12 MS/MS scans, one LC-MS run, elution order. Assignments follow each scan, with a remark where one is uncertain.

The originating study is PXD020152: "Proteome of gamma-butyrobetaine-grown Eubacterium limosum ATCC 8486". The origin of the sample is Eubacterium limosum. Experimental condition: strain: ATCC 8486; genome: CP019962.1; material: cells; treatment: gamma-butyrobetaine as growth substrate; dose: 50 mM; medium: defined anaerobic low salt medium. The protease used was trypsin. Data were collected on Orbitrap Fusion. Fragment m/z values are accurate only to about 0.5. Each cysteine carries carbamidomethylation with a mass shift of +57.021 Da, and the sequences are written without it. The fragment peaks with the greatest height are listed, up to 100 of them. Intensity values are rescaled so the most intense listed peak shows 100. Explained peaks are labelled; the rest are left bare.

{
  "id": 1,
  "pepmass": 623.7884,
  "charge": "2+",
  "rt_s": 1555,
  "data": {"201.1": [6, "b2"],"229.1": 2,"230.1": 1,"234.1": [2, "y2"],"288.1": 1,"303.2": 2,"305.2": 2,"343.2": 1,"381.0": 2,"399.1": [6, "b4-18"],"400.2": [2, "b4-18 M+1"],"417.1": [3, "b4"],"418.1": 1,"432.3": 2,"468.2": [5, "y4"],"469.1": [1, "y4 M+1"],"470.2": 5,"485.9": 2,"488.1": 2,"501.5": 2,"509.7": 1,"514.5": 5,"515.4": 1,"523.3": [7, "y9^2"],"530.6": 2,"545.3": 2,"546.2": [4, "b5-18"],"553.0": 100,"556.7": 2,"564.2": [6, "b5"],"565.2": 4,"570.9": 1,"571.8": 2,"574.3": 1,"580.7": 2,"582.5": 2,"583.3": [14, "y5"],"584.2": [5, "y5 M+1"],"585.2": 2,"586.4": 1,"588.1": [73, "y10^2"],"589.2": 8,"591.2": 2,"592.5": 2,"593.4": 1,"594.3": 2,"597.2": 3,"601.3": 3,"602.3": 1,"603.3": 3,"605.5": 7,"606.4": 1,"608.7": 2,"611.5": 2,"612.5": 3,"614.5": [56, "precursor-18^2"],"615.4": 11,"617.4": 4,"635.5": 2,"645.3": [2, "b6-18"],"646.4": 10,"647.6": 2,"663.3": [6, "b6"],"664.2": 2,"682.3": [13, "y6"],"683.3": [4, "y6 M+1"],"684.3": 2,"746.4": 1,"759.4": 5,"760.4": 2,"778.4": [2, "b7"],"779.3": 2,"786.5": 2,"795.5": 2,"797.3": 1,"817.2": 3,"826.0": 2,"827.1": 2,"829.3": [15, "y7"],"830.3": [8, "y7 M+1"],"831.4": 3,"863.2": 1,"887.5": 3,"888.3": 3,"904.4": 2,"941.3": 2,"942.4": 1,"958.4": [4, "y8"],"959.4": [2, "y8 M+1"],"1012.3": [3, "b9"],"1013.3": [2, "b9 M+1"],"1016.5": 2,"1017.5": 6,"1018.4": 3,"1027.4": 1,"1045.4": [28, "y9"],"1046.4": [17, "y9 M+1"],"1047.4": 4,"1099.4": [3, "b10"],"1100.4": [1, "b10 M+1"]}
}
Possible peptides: {"AESEFVDYASK selected as M+1": "very high"}
Cleavages seen: 9 of 10 | Measured neutral mass: 1245.562 Da (M+1 peak) | Residues whose order the peaks leave open: Y8-A9

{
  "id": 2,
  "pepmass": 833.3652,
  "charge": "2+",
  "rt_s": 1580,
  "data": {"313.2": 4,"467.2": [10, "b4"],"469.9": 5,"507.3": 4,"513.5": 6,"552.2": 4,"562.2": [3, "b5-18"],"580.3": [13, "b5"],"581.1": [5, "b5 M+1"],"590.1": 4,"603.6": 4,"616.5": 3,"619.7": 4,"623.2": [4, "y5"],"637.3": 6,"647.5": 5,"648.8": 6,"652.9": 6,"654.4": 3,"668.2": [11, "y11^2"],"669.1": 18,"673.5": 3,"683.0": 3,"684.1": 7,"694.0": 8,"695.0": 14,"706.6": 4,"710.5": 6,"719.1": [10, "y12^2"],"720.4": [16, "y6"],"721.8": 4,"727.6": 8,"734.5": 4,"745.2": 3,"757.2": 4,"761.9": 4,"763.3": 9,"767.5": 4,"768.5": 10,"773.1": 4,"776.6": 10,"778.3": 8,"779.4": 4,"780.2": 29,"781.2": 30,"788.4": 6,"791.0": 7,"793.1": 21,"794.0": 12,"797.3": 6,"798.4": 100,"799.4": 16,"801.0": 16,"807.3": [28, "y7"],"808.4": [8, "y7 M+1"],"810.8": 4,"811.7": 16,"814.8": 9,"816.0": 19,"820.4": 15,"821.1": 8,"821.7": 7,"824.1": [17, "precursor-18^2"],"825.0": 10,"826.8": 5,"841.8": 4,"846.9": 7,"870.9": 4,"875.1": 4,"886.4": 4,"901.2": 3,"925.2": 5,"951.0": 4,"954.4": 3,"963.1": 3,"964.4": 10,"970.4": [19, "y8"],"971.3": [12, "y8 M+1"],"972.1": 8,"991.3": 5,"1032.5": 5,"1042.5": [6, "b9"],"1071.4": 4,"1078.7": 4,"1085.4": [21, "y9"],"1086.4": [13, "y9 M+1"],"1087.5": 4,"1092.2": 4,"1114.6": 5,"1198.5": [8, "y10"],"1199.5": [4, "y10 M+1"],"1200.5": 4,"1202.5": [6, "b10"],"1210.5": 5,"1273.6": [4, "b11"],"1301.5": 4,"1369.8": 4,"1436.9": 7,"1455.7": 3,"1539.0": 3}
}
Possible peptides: {"DITHLDYSPCACGR selected as M+1": "very high"}
Cleavages seen: 10 of 13 | Measured neutral mass: 1664.716 Da (M+1 peak) | Residues whose order the peaks leave open: D1-I2, C12-R14

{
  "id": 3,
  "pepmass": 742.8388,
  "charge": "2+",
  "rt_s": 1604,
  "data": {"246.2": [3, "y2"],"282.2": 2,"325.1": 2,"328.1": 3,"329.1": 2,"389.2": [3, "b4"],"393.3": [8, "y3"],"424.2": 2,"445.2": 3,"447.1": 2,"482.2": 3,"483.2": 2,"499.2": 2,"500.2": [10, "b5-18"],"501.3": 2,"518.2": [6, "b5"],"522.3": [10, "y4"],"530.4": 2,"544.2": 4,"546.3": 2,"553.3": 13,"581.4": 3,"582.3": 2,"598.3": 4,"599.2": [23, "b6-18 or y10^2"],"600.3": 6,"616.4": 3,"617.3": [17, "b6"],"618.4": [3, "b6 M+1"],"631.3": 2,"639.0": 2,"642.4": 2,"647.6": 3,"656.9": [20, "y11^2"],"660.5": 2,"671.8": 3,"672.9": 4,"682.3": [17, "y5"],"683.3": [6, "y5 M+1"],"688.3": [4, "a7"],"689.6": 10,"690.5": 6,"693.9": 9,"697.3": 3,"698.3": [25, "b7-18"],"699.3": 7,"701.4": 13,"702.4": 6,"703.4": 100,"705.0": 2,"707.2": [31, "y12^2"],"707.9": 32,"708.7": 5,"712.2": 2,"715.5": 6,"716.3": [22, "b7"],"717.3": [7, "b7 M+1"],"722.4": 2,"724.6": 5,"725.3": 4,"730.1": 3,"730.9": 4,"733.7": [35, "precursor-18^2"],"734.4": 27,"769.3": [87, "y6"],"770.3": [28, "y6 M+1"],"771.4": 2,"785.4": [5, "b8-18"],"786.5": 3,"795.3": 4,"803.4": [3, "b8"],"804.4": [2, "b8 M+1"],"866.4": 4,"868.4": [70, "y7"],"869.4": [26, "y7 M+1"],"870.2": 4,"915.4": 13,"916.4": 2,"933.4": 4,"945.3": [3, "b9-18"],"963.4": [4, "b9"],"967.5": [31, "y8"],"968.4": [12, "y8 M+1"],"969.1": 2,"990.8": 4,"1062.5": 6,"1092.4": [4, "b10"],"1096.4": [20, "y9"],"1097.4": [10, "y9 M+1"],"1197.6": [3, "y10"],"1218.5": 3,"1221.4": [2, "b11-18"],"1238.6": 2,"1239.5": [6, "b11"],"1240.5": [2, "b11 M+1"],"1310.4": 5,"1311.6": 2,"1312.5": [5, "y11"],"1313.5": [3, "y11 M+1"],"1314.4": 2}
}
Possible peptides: {"ATN[+0.9840]TEVVSCEFAR": "very high"}
Cleavages seen: 11 of 12 | Measured neutral mass: 1483.663 Da | Residues whose order the peaks leave open: A12-R13

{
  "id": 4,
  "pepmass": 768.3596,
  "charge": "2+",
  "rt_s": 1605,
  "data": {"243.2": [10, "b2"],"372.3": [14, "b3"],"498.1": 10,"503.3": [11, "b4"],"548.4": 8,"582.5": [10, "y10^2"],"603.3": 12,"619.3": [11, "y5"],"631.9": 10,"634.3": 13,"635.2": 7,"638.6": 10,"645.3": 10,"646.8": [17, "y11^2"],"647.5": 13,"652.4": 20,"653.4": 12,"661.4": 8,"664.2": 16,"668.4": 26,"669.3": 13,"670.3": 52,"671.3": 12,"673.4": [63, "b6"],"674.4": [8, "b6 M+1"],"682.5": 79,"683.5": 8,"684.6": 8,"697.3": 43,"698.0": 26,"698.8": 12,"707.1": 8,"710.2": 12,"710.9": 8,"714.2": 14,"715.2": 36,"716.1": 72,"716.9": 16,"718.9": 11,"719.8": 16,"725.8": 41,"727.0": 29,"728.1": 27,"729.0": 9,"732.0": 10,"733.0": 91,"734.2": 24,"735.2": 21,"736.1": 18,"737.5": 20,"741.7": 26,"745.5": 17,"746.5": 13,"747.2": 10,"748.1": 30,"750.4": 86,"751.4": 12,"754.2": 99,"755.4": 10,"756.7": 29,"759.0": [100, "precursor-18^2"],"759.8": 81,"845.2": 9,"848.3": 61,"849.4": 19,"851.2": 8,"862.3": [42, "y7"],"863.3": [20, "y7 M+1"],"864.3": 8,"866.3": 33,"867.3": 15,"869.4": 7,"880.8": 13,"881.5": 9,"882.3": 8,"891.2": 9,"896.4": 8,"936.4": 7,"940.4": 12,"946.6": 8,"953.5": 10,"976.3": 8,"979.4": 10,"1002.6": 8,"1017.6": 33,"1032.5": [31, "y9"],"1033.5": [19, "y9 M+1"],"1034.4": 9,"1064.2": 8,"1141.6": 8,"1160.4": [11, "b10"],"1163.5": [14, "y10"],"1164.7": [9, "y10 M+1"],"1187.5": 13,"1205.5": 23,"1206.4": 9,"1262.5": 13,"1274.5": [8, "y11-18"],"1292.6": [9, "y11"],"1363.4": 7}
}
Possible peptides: {"LEEMGIQDEDTVR selected as M+1": "very high"}
Cleavages seen: 6 of 12 | Measured neutral mass: 1534.705 Da (M+1 peak) | Residues whose order the peaks leave open: L1-E2, G5-I6, Q7-D8, E9-D10, T11-R13

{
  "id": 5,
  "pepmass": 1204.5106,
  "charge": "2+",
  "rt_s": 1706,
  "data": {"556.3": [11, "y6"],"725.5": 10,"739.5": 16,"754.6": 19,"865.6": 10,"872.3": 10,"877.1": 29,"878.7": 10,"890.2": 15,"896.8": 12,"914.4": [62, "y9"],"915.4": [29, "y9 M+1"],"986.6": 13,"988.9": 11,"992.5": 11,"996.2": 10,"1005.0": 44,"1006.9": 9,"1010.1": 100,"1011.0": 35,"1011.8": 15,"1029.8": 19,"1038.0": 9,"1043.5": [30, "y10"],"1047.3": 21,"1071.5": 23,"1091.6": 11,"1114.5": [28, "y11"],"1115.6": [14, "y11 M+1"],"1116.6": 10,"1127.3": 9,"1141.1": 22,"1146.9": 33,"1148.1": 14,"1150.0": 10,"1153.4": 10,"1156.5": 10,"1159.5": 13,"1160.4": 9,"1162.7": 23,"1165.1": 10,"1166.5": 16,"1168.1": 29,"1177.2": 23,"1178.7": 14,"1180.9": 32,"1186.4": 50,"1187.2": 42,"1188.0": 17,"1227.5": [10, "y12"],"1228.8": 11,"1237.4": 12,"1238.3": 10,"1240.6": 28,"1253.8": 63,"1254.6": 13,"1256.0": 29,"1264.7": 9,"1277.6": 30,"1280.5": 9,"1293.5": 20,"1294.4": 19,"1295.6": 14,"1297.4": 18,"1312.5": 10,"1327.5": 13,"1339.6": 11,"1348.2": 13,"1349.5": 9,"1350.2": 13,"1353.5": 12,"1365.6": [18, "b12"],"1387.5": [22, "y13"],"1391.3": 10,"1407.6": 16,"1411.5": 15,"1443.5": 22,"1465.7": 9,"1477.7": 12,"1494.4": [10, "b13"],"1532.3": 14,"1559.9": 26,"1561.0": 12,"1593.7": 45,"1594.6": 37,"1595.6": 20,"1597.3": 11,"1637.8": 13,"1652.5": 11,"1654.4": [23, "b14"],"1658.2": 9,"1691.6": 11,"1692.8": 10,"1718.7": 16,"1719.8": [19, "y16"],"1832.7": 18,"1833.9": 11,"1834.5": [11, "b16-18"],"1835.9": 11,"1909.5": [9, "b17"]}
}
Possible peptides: {"NSNCVNCGN[+0.9840]CIAECPTGALAPK": "low", "NSN[+0.9840]CVNCGNCIAECPTGALAPK": "very low", "N[+0.9840]SNCVNCGNCIAECPTGALAPK": "very low", "NSNCVN[+0.9840]CGNCIAECPTGALAPK": "very low"}
Measured neutral mass: 2407.007 Da

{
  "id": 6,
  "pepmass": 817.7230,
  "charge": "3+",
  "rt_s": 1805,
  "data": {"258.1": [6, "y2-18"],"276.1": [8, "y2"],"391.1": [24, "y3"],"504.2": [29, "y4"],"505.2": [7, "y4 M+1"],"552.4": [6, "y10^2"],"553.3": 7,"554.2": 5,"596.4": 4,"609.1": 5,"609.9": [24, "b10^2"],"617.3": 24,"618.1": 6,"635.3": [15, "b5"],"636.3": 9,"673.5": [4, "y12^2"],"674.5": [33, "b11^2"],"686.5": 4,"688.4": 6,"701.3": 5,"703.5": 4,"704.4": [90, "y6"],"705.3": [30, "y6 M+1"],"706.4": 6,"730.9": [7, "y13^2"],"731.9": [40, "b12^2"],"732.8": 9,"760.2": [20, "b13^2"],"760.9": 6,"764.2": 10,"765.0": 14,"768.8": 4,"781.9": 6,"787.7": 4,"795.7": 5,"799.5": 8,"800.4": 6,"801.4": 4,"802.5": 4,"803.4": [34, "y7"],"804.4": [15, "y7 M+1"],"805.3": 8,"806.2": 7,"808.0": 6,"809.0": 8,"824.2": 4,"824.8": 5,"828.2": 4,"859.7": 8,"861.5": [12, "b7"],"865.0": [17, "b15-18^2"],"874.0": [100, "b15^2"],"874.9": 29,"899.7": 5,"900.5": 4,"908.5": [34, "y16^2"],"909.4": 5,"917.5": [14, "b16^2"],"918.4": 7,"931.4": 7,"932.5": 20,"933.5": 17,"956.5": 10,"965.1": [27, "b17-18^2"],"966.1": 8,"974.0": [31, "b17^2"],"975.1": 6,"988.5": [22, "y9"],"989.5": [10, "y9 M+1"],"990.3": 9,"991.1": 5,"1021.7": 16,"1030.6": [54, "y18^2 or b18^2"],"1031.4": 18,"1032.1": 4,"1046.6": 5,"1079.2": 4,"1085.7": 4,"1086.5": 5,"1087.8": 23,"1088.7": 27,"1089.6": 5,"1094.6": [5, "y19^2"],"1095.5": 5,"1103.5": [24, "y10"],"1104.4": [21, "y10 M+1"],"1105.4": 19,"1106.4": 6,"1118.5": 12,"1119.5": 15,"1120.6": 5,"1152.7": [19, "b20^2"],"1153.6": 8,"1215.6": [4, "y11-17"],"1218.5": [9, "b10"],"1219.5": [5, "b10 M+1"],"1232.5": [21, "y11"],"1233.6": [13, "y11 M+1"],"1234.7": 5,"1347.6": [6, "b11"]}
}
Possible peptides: {"VYKEDPEEDIEDGQVSILDEK selected as M+1": "very high"}
Cleavages seen: 16 of 20 | Measured neutral mass: 2450.147 Da (M+1 peak) | Residues whose order the peaks leave open: V1-Y2, K3-D5, P6-E7

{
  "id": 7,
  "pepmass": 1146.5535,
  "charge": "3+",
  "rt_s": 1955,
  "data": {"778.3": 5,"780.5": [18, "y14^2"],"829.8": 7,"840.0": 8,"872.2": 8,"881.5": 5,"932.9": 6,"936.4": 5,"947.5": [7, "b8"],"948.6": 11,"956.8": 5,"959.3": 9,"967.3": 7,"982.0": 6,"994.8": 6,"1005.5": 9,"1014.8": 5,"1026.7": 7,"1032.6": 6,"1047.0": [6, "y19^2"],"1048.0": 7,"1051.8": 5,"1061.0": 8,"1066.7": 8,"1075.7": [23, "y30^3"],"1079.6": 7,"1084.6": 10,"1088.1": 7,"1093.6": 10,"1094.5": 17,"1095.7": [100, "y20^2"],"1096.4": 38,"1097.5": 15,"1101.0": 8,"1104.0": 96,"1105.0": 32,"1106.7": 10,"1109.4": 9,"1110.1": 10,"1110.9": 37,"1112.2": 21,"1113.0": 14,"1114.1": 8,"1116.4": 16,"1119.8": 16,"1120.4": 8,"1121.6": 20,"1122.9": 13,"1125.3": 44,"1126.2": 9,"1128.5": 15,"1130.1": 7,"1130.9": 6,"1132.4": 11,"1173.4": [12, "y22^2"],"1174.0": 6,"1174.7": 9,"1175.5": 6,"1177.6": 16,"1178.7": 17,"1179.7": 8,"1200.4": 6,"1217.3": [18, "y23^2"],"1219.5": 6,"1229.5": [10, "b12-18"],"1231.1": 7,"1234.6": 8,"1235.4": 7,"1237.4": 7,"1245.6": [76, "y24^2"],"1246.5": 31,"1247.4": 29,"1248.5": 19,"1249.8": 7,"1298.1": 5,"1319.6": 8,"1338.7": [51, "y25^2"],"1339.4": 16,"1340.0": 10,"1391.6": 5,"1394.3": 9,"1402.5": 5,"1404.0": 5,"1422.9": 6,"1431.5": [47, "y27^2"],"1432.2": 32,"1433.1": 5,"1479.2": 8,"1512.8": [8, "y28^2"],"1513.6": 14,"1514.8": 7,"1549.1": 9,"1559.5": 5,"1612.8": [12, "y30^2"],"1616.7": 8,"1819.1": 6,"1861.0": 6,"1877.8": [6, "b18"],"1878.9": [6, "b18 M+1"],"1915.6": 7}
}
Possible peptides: {"LVEAYGQWGSGVPMSDTVSGSYNNSYIIADKK selected as M+1": "high"}
Cleavages seen: 10 of 31 | Measured neutral mass: 3436.639 Da (M+1 peak) | Residues whose order the peaks leave open: L1-V2, E3-A4, G6-Q7, G11-V12, M14-V18, S19-K32

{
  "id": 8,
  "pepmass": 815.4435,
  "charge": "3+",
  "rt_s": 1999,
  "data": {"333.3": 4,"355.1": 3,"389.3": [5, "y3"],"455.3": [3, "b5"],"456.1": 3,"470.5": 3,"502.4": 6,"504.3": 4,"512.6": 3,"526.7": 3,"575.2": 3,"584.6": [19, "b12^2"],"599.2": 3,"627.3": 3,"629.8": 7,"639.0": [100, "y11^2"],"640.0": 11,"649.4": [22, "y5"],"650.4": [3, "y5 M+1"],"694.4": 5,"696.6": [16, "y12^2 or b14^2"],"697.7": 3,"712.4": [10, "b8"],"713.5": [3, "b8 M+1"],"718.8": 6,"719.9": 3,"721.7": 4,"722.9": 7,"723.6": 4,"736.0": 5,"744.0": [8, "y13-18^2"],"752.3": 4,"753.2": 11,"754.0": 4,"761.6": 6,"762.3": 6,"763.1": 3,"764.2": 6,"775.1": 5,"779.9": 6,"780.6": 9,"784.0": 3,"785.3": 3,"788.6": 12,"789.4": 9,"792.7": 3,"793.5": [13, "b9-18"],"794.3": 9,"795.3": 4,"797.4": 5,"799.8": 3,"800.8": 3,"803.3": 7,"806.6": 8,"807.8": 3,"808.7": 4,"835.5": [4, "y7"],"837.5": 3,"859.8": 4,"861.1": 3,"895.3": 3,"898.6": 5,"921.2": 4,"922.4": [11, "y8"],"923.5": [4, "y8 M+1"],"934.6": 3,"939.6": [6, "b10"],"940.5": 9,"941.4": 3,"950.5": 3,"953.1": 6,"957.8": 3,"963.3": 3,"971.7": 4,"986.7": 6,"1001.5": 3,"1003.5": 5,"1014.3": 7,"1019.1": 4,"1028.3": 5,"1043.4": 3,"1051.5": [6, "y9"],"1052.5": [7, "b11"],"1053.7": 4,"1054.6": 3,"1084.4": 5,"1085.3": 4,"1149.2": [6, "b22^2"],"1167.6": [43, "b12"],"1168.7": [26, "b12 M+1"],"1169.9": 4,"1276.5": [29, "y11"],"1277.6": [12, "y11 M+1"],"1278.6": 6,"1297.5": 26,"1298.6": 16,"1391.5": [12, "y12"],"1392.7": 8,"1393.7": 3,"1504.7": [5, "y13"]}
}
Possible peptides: {"ALKAAGTVVQLDPQESADFLLEK selected as M+1": "very high"}
Cleavages seen: 11 of 22 | Measured neutral mass: 2443.309 Da (M+1 peak) | Residues whose order the peaks leave open: A1-A5, G6-V8, V9-Q10, P13-Q14, A17-D18, F19-L20, L21-E22

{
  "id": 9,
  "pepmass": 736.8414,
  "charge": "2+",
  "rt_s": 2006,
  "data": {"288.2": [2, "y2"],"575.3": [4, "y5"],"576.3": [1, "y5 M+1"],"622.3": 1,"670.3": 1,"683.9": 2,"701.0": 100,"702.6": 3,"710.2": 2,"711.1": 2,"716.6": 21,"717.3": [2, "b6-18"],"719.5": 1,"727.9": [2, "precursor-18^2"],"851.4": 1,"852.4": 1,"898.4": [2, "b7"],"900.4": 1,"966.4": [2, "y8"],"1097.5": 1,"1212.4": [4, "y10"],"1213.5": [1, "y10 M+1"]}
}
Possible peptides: {"FIDMDLYN[+0.9840]GDLR": "high"}
Cleavages seen: 4 of 11 | Measured neutral mass: 1471.668 Da | Residues whose order the peaks leave open: F1-I2, D3-M4, D5-Y7, N8-D10, L11-R12

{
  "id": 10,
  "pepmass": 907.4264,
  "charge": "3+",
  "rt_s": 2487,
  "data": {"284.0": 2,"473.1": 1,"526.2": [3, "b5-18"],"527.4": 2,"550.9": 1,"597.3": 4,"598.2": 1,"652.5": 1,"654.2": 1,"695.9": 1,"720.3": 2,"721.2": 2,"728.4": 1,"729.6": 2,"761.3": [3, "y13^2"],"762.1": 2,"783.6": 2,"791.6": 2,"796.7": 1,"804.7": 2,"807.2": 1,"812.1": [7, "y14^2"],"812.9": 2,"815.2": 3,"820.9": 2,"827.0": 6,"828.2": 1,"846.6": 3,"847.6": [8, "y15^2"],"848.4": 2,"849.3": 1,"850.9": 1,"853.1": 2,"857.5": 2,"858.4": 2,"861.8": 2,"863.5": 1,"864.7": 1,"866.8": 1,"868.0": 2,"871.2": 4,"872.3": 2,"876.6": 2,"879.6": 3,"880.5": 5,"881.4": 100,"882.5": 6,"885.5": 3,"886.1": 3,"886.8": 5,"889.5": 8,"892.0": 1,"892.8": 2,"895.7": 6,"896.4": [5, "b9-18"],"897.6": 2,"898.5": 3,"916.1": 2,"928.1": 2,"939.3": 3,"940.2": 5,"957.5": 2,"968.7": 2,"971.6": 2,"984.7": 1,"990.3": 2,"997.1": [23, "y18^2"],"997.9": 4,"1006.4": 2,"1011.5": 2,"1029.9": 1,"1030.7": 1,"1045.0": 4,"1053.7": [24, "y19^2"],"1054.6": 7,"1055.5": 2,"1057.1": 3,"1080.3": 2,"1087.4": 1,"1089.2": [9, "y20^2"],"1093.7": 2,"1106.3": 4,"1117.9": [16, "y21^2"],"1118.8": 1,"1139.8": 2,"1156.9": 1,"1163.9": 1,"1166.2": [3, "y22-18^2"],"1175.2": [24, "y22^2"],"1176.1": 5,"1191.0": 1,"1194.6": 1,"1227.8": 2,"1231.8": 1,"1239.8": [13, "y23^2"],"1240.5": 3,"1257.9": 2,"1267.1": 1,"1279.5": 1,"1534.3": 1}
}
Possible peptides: {"ELEN[+0.9840]GALDALATIDHDTSFLEDMAK": "high"}
Cleavages seen: 9 of 24 | Measured neutral mass: 2719.257 Da | Residues whose order the peaks leave open: E1-L2, D8-L10, I13-K25

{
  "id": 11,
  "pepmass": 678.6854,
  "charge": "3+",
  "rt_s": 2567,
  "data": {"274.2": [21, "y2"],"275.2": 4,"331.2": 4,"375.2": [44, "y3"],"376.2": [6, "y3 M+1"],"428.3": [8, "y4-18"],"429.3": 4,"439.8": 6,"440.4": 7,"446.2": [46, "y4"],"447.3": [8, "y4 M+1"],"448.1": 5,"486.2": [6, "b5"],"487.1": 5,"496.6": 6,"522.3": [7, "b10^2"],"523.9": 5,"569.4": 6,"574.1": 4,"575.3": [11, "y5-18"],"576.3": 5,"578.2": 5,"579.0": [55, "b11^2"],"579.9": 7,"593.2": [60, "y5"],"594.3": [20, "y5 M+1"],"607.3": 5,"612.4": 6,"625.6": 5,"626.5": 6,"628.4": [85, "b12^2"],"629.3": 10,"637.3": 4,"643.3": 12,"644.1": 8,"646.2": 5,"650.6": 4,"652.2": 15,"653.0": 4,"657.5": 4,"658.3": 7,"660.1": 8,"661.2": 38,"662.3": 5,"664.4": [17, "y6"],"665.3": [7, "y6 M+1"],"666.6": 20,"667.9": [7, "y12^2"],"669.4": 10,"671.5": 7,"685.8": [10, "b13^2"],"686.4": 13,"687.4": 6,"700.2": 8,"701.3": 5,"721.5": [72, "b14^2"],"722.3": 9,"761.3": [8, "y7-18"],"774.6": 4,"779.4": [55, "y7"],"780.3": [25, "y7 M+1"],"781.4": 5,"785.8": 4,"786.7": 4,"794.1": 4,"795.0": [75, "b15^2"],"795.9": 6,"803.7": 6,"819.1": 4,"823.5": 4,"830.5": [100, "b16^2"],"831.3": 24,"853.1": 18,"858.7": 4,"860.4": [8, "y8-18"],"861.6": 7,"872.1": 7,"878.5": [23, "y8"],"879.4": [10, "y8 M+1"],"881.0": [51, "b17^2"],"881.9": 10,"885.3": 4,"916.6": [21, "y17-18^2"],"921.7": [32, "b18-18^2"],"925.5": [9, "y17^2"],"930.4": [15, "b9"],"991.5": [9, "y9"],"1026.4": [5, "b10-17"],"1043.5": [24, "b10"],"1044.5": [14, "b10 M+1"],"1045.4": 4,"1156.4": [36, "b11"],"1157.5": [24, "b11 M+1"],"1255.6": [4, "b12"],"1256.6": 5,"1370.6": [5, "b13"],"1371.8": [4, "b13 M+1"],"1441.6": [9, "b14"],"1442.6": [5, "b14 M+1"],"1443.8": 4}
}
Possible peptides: {"LAN[+0.9840]GETLDDILVDAFATVR": "high"}
Cleavages seen: 12 of 18 | Measured neutral mass: 2033.034 Da | Residues whose order the peaks leave open: L1-A2, N3-E5, T6-L7, V18-R19

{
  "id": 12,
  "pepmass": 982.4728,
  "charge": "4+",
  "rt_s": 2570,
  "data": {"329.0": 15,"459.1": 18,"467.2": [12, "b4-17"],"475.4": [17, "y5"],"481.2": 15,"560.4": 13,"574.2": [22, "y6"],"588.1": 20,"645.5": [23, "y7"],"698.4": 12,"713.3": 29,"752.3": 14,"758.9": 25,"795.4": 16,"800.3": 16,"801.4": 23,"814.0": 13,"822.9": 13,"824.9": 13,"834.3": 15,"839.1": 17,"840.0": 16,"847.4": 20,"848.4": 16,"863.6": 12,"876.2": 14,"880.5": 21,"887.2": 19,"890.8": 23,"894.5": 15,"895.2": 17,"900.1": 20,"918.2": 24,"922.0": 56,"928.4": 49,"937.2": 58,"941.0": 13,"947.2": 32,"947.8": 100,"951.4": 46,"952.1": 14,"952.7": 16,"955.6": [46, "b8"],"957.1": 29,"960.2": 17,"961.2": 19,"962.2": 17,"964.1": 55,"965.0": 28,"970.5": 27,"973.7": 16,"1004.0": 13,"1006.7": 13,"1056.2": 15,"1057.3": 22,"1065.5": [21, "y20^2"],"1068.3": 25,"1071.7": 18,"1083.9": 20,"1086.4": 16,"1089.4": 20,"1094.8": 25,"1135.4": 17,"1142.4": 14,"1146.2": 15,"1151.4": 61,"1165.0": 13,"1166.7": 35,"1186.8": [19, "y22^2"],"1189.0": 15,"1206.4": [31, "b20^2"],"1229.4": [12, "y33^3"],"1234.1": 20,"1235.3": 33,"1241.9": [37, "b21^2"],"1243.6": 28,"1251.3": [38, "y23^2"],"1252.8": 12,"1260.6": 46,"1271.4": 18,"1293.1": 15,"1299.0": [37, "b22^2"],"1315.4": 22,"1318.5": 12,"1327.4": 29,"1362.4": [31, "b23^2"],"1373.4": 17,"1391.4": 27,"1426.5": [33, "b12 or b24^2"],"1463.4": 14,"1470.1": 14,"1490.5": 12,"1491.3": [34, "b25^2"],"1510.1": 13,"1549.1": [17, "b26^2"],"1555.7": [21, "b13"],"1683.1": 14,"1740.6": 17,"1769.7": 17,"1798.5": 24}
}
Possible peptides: {"IQEIQDEVN[+0.9840]QDIEELNEELEALQKEDGEAVADAAK": "low", "IQEIQDEVNQ[+0.9840]DIEELNEELEALQKEDGEAVADAAK": "very low", "IQEIQDEVNQDIEELNEELEALQKEDGEAVADAAK selected as M+1": "very low"}
Measured neutral mass: 3925.862 Da